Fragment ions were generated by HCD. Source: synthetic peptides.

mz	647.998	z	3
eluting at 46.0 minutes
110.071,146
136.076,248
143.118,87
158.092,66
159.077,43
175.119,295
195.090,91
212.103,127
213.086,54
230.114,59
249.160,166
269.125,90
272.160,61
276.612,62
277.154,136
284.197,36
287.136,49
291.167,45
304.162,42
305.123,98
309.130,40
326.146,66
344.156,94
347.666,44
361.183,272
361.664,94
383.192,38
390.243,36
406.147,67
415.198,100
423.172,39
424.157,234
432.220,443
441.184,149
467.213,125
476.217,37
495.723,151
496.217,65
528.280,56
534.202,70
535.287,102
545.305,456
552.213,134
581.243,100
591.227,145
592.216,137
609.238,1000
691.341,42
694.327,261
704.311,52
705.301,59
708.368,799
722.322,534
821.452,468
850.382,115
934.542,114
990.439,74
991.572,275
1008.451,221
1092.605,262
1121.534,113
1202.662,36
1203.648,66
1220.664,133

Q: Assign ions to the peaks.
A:
y1: 175.119
y2: 304.162
y3: 361.183
y4: 432.220
y5: 545.305
y6: 708.368
y7: 821.452
y8: 934.542
y10: 1092.605
y11: 1220.664
b2: 195.090
b4: 309.130
b5: 424.157
b6: 552.213
b6^2+: 276.612
b7: 609.238
b7^2+: 305.123
b8: 722.322
b8^2+: 361.664
b9: 850.382
b10^2+: 476.217
b11: 1008.451
b12: 1121.534
y1-17: 158.092
y2-17: 287.136
y3-17: 344.156
y4-17: 415.198
y5-17: 528.280
y6-17: 691.341
y11-18: 1202.662
y11-17: 1203.648
b5-18: 406.147
b6-18: 534.202
b7-18: 591.227
b7-17: 592.216
b8-18: 704.311
b8-17: 705.301
b10-18^2+: 467.213
b11-18: 990.439
b11-18^2+: 495.723
b11-17^2+: 496.217
a7: 581.243
a8: 694.327
internal-TG: 159.077
internal-QT-18: 212.103
internal-QT: 230.114
internal-LY-28: 249.160
internal-TGL: 272.160
internal-LY: 277.154
internal-GLL: 284.197
imm. H: 110.071
imm. Y: 136.076

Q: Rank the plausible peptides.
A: HGGGDQGIQTGLLYLAGER - 0.99

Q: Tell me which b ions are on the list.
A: b2, b4, b5, b6, b7, b8, b9, b10, b11 and b12.

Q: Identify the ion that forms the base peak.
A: The peak at m/z 609.238 belongs to b7, i.e. the first 7 residues (HGGGDQG), charge 1+.

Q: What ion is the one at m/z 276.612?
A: The identity of the m/z 276.612 peak is b6^2+: the first 6 residues (HGGGDQ), charge 2+.

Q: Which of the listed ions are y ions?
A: y1, y2, y3, y4, y5, y6, y7, y8, y10 and y11.